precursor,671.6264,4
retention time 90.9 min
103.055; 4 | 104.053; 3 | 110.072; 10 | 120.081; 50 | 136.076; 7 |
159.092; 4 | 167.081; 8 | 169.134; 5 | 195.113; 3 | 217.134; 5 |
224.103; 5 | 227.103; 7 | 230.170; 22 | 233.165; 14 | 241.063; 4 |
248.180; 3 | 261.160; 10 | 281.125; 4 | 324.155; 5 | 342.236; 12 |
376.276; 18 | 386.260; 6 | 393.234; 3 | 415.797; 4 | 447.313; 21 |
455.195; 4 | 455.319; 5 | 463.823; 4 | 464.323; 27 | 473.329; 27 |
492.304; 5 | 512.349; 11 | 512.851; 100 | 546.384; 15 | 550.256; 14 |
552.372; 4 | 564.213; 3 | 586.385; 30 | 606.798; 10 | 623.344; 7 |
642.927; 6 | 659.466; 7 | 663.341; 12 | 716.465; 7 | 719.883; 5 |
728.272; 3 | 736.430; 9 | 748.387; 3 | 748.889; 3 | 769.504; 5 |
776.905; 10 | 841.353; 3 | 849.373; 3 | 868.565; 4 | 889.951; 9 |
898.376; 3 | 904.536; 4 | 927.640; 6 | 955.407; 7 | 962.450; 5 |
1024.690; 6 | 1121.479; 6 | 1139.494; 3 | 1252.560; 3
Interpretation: C(cam)PPPEM(ox)LGGPSIFIFPPK(tmt)PK(tmt) (fairly high)
PTMs: carbamidomethylation on C1, oxidation on M6, a TMT 6/10/11-plex tag on K18 and a TMT 6/10/11-plex tag on K20; Monoisotopic mass: 2682.4683 Da; Precursor mass error: +3.0 ppm; Matched intensity: 62%; Cleavages seen: 13 of 19; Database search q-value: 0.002; Stretches of unproven order: C1-M6, P10-S11
Peak annotations:
103.055; 4 n/a | 104.053; 3 M immonium | 110.072; 10 n/a | 120.081; 50 F immonium | 136.076; 7 n/a |
159.092; 4 n/a | 167.081; 8 n/a | 169.134; 5 n/a | 195.113; 3 int PP | 217.134; 5 n/a |
224.103; 5 n/a | 227.103; 7 int PE | 230.170; 22 cleaved tag | 233.165; 14 int IF-CO | 241.063; 4 n/a |
248.180; 3 n/a | 261.160; 10 int IF | 281.125; 4 n/a | 324.155; 5 int PPE | 342.236; 12 y5+++ |
376.276; 18 y1 | 386.260; 6 n/a | 393.234; 3 n/a | 415.797; 4 y3++ | 447.313; 21 n/a |
455.195; 4 n/a | 455.319; 5 y2-H2O | 463.823; 4 n/a | 464.323; 27 y4++ | 473.329; 27 y2 |
492.304; 5 n/a | 512.349; 11 n/a | 512.851; 100 y5++ | 546.384; 15 n/a | 550.256; 14 n/a |
552.372; 4 int PPK(tmt) | 564.213; 3 n/a | 586.385; 30 y6++ | 606.798; 10 n/a | 623.344; 7 n/a |
642.927; 6 y7++ | 659.466; 7 n/a | 663.341; 12 n/a | 716.465; 7 y8++ | 719.883; 5 n/a |
728.272; 3 b6 | 736.430; 9 n/a | 748.387; 3 n/a | 748.889; 3 n/a | 769.504; 5 n/a |
776.905; 10 n/a | 841.353; 3 b7 | 849.373; 3 n/a | 868.565; 4 n/a | 889.951; 9 n/a |
898.376; 3 b8 | 904.536; 4 n/a | 927.640; 6 y4 | 955.407; 7 b9 | 962.450; 5 n/a |
1024.690; 6 y5 | 1121.479; 6 b11-H2O | 1139.494; 3 b11 | 1252.560; 3 b12

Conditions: The analysed material came from Felis catus. Serum proteins reduced (DTT), alkylated (IAA), acetone-precipitated, trypsin-digested, TMT sixplex labelled with pooled internal standard (126); nanoLC C18 120 min gradient on Q Exactive Plus, positive DDA Top8, HCD. Sample details: material: serum. Proteolysis was carried out with trypsin.